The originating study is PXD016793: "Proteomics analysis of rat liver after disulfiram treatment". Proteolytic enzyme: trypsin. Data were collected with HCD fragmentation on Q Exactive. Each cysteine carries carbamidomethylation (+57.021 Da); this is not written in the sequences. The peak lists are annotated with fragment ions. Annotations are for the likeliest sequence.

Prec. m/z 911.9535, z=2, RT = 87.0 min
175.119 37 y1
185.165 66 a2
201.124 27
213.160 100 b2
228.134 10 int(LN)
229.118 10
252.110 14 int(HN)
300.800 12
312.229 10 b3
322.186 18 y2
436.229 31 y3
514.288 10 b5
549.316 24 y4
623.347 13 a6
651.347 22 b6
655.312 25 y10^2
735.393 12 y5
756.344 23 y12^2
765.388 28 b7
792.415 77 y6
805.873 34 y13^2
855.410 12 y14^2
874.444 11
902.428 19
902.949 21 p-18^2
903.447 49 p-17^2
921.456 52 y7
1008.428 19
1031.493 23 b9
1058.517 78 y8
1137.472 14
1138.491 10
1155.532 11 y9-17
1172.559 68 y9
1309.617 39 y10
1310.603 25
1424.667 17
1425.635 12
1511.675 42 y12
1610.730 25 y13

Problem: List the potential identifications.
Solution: IVVSDHNHEGWLNFR
Estimated probability: 0.99

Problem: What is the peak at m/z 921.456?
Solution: For m/z 921.456, the assignment is y7: the last 7 residues (EGWLNFR), charge 1+.

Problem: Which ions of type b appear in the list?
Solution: b2, b3, b5, b6, b7 and b9.